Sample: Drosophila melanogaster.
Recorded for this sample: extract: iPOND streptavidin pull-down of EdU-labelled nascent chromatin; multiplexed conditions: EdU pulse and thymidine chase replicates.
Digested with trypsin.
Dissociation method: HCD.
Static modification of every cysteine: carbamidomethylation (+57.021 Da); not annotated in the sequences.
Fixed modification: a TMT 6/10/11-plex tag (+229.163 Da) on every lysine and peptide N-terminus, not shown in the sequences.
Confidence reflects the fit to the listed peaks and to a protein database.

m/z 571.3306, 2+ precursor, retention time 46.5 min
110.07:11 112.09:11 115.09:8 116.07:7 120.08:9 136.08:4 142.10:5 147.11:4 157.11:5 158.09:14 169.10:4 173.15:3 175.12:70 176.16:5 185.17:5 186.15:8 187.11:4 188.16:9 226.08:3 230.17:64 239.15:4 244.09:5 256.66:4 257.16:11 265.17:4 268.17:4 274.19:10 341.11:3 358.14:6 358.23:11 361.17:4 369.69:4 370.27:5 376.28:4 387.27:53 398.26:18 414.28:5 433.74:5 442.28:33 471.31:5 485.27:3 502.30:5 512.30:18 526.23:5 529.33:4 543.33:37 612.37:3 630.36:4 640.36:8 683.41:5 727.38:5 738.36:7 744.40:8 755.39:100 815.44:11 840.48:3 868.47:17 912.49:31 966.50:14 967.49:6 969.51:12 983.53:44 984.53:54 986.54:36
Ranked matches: {"PANQDIVR": "99%"}
Modified residues: only the fixed ones; Theoretical neutral mass: 1140.6454 Da; Intensity explained: 52%; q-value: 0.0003; Protein: Aconitate hydratase, mitochondrial (mAcon1, Q9VIE8); Location: 84-91; Protein's organism: Drosophila melanogaster; Observed mass: 1140.647 Da; Specificity: one end was not made by the enzyme; Residues whose order the peaks leave open: none
Matched peaks: imm R-NH3 112.09; y(1)-H2O 157.11; y(1)-NH3 158.09; y(1) 175.12; tag ion 230.17; QD internal 244.09; y(2)-NH3 257.16; y(2) 274.19; NQD internal 358.14; a(2) 370.27; y(3) 387.27; b(2) 398.26; y(4)-NH3 485.27; y(4) 502.30; b(3) 512.30; a(4) 612.37; y(5) 630.36; b(4) 640.36; y(6)-NH3 727.38; b(5)-NH3 738.36; y(6) 744.40; b(5) 755.39; y(7) 815.44; a(6) 840.48; b(6) 868.47